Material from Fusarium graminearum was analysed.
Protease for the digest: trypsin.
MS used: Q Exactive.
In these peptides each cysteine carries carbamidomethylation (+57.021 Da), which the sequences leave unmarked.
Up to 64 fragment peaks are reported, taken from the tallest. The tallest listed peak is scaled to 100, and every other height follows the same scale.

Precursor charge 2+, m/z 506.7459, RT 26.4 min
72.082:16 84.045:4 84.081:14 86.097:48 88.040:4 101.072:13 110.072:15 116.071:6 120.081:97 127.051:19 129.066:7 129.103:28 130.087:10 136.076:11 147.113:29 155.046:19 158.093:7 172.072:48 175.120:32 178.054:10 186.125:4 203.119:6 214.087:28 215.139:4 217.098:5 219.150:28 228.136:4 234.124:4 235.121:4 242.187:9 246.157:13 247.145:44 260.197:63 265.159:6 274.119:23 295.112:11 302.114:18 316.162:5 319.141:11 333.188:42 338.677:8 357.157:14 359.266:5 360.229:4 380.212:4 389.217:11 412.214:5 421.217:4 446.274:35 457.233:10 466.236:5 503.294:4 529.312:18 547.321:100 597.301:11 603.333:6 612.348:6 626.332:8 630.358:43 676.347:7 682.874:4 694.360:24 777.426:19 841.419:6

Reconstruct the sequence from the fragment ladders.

In neutral form, the 2+ precursor at m/z 506.7459 has a mass of 1011.477 Da.

The y ladder begins at 19.018 (water plus a proton) and is read from the C-terminus:
y1 175.120: +156.102 = R
y2 246.157: +71.037 = A
y3 333.188: +87.031 = S
y4 446.274: +113.086 = L/I
y5 547.321: +101.047 = T
y6 694.360: +147.039 = M(+15.99)
y7 841.419: +147.059 = F
MH+ minus the last y ion: 171.07 = a mass that would fit G + N

b series, N-terminal residue first, counted from a proton (1.007):
b2 172.072: +171.065 = a mass that would fit G + N
b3 319.141: +147.069 = F

Together the steps give <gap 171.065>FM(+15.99)TLSAR, with each open stretch written as its mass. Mass does not tell L from I, so L stands for either.

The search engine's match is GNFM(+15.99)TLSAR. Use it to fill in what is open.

GN accounts for the 171.065 gap (calc. 171.064).
Peptide mass: 1011.481 Da (calculated).

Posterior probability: 0.99
Peak identities: y1 175.120 | y2 246.157 | y3 333.188 | y4 446.274 | y5 547.321 | y6 694.360 | y7 841.419 | y7^2 421.217 | b2 172.072 | b3 319.141 | y1-17 158.093 | y3-17 316.162 | y5-18 529.312 | y5-18^2 265.159 | y6-64 630.358 | y6-18 676.347 | y6-18^2 338.677 | y7-64 777.426 | y7-64^2 389.217 | y7-18^2 412.214 | b2-17 155.046 | b3-17 302.114 | internal TL 215.139 | internal FM(+15.99) 295.112 | immonium L/I 86.097 | immonium F 120.081